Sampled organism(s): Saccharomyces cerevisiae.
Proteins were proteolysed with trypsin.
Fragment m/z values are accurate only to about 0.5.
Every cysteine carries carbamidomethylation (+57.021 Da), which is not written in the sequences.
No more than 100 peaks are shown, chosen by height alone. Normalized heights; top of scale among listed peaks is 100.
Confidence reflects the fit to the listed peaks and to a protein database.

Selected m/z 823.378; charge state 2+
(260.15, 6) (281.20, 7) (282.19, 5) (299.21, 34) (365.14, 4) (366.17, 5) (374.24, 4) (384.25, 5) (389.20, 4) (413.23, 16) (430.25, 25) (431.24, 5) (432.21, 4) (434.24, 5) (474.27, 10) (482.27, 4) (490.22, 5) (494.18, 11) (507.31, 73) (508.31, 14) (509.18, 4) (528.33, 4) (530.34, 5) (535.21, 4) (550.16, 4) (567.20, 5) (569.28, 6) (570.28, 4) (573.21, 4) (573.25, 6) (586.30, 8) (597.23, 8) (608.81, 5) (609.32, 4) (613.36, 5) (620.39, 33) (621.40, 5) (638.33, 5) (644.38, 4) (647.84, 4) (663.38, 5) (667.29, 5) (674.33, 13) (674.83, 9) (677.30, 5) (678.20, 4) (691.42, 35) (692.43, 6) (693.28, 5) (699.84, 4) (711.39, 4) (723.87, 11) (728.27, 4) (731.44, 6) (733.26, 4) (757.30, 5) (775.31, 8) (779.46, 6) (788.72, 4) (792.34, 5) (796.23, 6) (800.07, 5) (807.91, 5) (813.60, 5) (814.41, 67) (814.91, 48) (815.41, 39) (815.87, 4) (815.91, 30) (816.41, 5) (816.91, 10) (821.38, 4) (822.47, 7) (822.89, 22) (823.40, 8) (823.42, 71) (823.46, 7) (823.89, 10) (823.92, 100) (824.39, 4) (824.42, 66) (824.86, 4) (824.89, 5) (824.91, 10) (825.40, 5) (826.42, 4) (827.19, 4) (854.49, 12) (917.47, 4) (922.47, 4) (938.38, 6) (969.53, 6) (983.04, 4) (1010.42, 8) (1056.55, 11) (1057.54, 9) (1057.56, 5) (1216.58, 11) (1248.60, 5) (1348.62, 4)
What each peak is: 507.31 y4, 620.39 y5, 691.42 y6, 854.49 y7, 969.53 y8, 1056.55 y9, 1216.58 y10, 608.81 y10^2, 723.87 y12^2, 299.21 b3, 430.25 b4, 677.30 b6, 792.34 b7, 281.20 b3-H2O, 413.23 b4-NH3, 573.25 b5-NH3, 775.31 b7-NH3, 938.38 b8-NH3, 674.33 y11^2 or y6-NH3, 814.41 parent-H2O^2, 431.24 b4 13C, 508.31 y4 13C, 621.40 y5 13C, 692.43 y6 13C, 1057.54 y9 13C
Match: QAVMCSDYAIGQFR
Reliability: 99%
Other possibilities: none in contention
Modified residues: only the fixed ones
Chemical formula: C70H108N20O22S2
Monoisotopic mass: 1644.7388 Da
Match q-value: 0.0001
Order not shown by the fragments: Q1-A2, G11-R14